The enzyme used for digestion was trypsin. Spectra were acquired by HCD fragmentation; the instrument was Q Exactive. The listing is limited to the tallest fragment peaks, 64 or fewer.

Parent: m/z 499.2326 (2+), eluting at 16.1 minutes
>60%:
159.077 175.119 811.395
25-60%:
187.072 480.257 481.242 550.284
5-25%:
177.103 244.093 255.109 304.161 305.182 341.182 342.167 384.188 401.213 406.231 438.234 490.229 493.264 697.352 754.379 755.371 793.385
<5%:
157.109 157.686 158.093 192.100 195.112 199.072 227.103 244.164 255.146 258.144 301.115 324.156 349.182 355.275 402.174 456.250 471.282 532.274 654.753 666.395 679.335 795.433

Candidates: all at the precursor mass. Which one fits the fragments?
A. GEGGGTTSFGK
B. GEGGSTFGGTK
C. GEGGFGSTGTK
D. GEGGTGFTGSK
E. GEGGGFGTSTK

C, sequence GEGGFGSTGTK. Per candidate, the matched b and y ions number 8 for A, 8 for B, 11 for C, 7 for D and 8 for E.

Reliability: 99%
Explained peaks:
- y9, 811.395
- a2, 159.077
- y6, 550.284
- b2, 187.072
- y7, 697.352
- y8, 754.379
- y5, 493.264
- y9-H2O, 793.385
- y3, 305.182
- y4, 406.231
- b3, 244.093
- precursor-H2O^2, 490.229
- y7^2, 349.182
- b4, 301.115
- y6-H2O, 532.274